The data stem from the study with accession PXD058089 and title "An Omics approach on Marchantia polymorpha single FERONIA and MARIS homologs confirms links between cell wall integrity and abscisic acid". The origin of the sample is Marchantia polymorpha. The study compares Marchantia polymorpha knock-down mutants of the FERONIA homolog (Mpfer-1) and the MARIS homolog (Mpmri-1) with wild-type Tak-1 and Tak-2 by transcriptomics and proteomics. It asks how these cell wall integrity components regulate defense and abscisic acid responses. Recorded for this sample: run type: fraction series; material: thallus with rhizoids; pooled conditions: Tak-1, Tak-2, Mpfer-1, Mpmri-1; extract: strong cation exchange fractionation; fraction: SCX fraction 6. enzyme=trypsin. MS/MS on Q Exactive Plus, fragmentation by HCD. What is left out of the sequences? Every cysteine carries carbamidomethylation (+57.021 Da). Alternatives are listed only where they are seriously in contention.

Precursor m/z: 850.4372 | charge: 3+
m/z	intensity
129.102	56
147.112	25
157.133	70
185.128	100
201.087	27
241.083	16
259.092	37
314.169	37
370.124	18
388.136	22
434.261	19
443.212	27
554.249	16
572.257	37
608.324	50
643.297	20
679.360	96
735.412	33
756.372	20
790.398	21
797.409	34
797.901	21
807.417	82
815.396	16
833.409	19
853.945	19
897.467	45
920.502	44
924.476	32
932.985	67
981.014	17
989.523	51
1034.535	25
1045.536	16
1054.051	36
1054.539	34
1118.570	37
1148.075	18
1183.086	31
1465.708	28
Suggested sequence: LAEEELASLKSENTNLQASSSTVK, 0.99
PTMs: none; Chemical formula: C106H181N29O43; Theoretical neutral mass: 2548.2868 Da; Error: +1.2 ppm; Matched intensity: 90%; Neutral mass: 2548.290 Da; Residues the ladder does not order: L1-A2, S11-T14, S21-V23
Annotated peaks: 147.11 (y1); 434.26 (y4); 608.32 (y6); 679.36 (y7); 807.42 (y8); 920.50 (y9); 1034.54 (y10); 1465.71 (y14); 797.41 (y15++); 853.95 (y16++); 897.47 (y17++); 932.99 (y18++); 989.52 (y19++); 1054.05 (y20++); 1118.57 (y21++); 1183.09 (y22++); 185.13 (b2); 314.17 (b3); 443.21 (b4); 572.26 (b5); 756.37 (b7); 815.40 (b15++); 129.10 (y1-H2O); 790.40 (y8-NH3); 924.48 (y18-NH3++); 981.01 (y19-NH3++); 1045.54 (y20-NH3++); 554.25 (b5-H2O); 157.13 (a2); 201.09 (internal AE); 241.08 (internal EE-H2O); 259.09 (internal EE); 370.12 (internal EEE-H2O); 388.14 (internal EEE)